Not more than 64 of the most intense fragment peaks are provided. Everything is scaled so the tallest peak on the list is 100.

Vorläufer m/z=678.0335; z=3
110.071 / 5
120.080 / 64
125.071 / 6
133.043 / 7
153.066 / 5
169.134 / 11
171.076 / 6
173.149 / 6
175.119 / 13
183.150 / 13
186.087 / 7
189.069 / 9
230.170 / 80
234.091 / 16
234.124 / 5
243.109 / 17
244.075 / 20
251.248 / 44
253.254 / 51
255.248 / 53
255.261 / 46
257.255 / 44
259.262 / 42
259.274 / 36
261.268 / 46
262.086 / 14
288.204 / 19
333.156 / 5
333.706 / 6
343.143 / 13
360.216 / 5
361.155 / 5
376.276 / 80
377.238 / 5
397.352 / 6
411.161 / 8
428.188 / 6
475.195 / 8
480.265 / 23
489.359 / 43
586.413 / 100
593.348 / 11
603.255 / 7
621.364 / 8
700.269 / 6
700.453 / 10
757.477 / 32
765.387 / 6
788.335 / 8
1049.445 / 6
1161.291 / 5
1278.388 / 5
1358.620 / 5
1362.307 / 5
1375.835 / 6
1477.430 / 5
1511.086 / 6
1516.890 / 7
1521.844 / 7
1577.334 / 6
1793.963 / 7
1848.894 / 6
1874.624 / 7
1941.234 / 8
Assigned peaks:
y(1) +K(tmt) 376.276
y(2) +L 489.359
y(3) +P 586.413
y(4) +N 700.453
y(5) +G 757.477
b(2) +C(cam)T 262.086
b(3) +V 361.155
b(4) +N 475.195
b(5) +Q 603.255
b(7) +NA 788.335
b(9) +NF 1049.445
b(2)-H2O 244.075
b(3)-H2O 343.143
b(6)-NH3 700.269
a(1) 133.043
a(2) 234.091
a(3) 333.156
internal-NQNA 428.188
imm(F) 120.080
tag ion 230.170
Putative peptide: C(cam)TVNQNANFLIGNPLK(tmt) (confidence 0.99)
Modified residues: carbamidomethylation on C1 and a TMT 6/10/11-plex tag on K16
Elemental formula: C86[13C]4H147N24[15N]O26S
Theoretical neutral mass: 2031.0774 Da
Precursor error: +0.6 ppm
Share of listed intensity explained: 45%
Backbone bonds with an ion: 11 of 15

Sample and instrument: The material is from Mytilus galloprovincialis. Sample details: material: oocytes; multiplexed conditions: seawater control, DMSO 1.5 M, ethylene glycol 1.5 M, each cryoprotectant with flash freezing or monitored slow freezing; fraction: 6. Enzyme used for proteolysis: trypsin. Instrument | LTQ Orbitrap Elite.